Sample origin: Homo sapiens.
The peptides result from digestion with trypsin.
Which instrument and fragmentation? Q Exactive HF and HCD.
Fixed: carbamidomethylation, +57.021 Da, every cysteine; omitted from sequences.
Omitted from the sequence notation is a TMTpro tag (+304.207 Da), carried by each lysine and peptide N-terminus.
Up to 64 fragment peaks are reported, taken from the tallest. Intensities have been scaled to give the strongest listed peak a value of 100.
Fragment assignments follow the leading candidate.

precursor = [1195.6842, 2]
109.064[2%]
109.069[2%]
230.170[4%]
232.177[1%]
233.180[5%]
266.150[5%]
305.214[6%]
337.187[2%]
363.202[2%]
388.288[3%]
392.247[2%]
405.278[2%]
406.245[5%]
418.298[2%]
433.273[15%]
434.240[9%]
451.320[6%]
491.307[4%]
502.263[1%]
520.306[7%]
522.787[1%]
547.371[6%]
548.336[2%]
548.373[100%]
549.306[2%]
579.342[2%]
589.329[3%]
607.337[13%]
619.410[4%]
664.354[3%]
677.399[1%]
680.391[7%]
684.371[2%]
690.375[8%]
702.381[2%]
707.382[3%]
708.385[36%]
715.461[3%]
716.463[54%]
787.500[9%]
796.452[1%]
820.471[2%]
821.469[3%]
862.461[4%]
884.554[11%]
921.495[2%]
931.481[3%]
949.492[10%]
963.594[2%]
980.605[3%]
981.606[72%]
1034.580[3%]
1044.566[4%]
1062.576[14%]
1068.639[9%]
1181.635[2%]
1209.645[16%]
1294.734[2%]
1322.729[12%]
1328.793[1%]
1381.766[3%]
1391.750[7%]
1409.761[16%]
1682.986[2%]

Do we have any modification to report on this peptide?
Negative.

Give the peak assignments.
266.150 internal-PPA
305.214 tag ion
337.187 internal-PAPA
363.202 internal-PPAP
405.278 a(1)
433.273 b(1)
434.240 internal-PPAPA
451.320 y(1)
502.263 internal-PGSLF
520.306 b(2)
548.373 y(2)
579.342 a(3)
589.329 b(3)-H2O
607.337 b(3)
619.410 y(3)
680.391 a(4)
690.375 b(4)-H2O
708.385 b(4)
716.463 y(4)
787.500 y(5)
862.461 b(6)
884.554 y(6)
921.495 a(7)
931.481 b(7)-H2O
949.492 b(7)
981.606 y(7)
1034.580 a(8)
1044.566 b(8)-H2O
1062.576 b(8)
1068.639 y(8)
1209.645 b(9)
1294.734 a(10)
1322.729 b(10)
1328.793 y(10)
1381.766 a(11)
1391.750 b(11)-H2O
1409.761 b(11)
1682.986 y(14)

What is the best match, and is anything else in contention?
1. QSSTPGSLFLSPPAPAPK [99%]

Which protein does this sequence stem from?
Serine/threonine-protein kinase WNK1 (WNK1, Q9H4A3), residues 9 to 26.

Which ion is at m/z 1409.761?
Peak at m/z 1409.761, assigned b(11): the first 11 residues (QSSTPGSLFLS), charge 1+.